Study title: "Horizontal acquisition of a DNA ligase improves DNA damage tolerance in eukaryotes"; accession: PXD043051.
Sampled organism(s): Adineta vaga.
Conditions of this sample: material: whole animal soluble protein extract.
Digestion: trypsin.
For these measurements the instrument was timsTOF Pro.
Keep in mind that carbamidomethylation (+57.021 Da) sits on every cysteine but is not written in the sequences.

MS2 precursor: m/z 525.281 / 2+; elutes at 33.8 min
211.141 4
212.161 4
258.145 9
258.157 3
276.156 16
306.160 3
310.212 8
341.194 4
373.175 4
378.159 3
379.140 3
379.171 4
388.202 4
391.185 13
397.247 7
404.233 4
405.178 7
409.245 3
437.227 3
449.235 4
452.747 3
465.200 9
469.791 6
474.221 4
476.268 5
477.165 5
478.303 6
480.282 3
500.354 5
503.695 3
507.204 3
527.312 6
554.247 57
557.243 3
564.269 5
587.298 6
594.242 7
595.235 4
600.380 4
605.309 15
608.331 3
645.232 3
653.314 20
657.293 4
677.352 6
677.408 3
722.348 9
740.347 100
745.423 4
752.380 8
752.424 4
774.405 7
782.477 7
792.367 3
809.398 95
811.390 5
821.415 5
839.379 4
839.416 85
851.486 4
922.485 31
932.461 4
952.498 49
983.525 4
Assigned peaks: 211.141 b2+; 258.145 y2-H2O+; 276.156 y2+; 310.212 b3+; 373.175 y3-H2O+; 391.185 y3+; 397.247 b4+; 465.200 SVYD internal; 478.303 b5-H2O+; 554.247 y4+; 653.314 y5+; 740.347 y6+; 774.405 b7+; 821.415 y7-H2O+; 839.416 y7+; 952.498 y8+
Possible identities:
1. PLVSVYDEK (prob. 0.99)
PTMs: none
Elemental formula: C48H76N10O16
Calculated monoisotopic mass: 1048.5441 Da
Intensity explained: 54%
Backbone bonds with an ion: 7 of 8